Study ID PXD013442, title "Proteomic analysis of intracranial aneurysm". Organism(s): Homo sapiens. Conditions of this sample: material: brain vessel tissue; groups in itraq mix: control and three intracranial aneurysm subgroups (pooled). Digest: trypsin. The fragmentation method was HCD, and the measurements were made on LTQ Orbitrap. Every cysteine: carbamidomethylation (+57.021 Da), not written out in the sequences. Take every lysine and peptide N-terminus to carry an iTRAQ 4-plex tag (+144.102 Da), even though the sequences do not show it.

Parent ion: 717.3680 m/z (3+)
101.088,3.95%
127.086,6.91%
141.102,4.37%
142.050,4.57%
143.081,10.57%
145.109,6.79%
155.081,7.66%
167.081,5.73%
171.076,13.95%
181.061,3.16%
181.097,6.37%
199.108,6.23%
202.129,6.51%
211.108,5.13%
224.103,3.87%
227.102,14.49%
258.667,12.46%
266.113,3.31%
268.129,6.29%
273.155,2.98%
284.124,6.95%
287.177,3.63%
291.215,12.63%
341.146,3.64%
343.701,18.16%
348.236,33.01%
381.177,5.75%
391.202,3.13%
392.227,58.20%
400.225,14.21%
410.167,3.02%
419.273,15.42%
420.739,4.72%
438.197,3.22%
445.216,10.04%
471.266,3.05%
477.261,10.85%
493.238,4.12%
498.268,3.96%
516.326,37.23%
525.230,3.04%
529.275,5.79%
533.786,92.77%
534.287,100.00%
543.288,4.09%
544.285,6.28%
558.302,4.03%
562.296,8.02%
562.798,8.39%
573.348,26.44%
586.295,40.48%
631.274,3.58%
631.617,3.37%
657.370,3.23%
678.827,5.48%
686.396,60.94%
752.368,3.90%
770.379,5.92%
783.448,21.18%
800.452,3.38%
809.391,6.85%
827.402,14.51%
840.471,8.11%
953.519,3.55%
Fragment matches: 291.215 = y(1) +K, 348.236 = y(2) +G, 419.273 = y(3) +A, 516.326 = y(4) +P, 258.667 = y(4)++, 573.348 = y(5) +G, 287.177 = y(5)++, 686.396 = y(6) +P[Oxidation], 343.701 = y(6)++, 783.448 = y(7) +P, 392.227 = y(7)++, 840.471 = y(8) +G, 420.739 = y(8)++, 953.519 = y(9) +P[Oxidation], 477.261 = y(9)++, 533.786 = y(10)++ +P[Oxidation], 562.296 = y(11)++ +G, 529.275 = b(4), 586.295 = b(5) +G, 770.379 = b(7) +PS, 827.402 = b(8) +G, 752.368 = b(7)-H2O, 809.391 = b(8)-H2O, 558.302 = a(5), 127.086 = GP-CO internal, 143.081 = GP[Oxidation]-CO internal, 155.081 = GP internal, 171.076 = GP[Oxidation] internal, 199.108 = P[Oxidation]P[Oxidation]-CO internal, 211.108 = PP[Oxidation] internal, 227.102 = P[Oxidation]P[Oxidation] internal, 268.129 = P[Oxidation]GP internal, 284.124 = GP[Oxidation]P[Oxidation] internal, 341.146 = GP[Oxidation]P[Oxidation]G internal, 381.177 = P[Oxidation]P[Oxidation]GP internal, 438.197 = P[Oxidation]GPP[Oxidation]G internal, 493.238 = PP[Oxidation]GPAG internal, 525.230 = P[Oxidation]P[Oxidation]GPSG internal, 145.109 = cleaved tag, 534.287 = y(10)++ 13C, 562.798 = y(11)++ 13C
Candidate: TGP[Oxidation]P[Oxidation]GPSGISGP[Oxidation]P[Oxidation]GPP[Oxidation]GPAGK [leaning]